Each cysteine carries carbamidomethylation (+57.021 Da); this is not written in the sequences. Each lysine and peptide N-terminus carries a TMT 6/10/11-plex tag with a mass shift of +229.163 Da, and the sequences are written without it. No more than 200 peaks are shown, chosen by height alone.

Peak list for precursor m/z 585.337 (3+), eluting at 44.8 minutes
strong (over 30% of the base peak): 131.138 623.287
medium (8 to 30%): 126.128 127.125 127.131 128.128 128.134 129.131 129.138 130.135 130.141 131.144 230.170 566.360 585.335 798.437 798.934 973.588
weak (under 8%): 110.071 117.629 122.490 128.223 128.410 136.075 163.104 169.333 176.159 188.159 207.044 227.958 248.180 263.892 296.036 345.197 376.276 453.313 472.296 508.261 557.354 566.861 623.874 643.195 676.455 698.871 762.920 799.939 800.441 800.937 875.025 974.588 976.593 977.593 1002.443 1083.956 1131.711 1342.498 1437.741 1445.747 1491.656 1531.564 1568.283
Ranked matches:
  DYDPEATKK (prob. 99%)
PTMs: only the fixed ones | Elemental formula: C70[13C]12H131N14[15N]3O24 | Calculated monoisotopic mass: 1752.9867 Da | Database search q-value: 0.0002 | Taxon: Drosophila melanogaster
Labelled peaks: 126.128 (tag reporter); 127.125 (tag reporter); 127.131 (tag reporter); 128.128 (tag reporter); 128.134 (tag reporter); 129.131 (tag reporter); 129.138 (tag reporter); 130.135 (tag reporter); 130.141 (tag reporter); 131.138 (tag reporter); 131.144 (tag reporter); 136.075 (imm Y); 230.170 (cleaved tag); 345.197 (b1); 376.276 (y1); 453.313 (y4 2+); 508.261 (b2); 557.354 (y6-H2O 2+); 566.360 (y6 2+); 566.861 (y6 2+ 13C); 585.335 (precursor 3+); 623.287 (b3); 623.874 (y7 2+); 1131.711 (y6)

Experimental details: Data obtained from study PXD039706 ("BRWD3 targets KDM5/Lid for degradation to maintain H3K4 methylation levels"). The sample was taken from Drosophila melanogaster. The sample: material: embryos; time: 18-24 h after egg laying; extract: anti-HA immunoprecipitation; mixed conditions: BRWD3-HA IP and Oregon-R control IP, 3 replicates each. Proteins were digested with trypsin. Acquisition details: instrument Orbitrap Fusion, fragmentation HCD.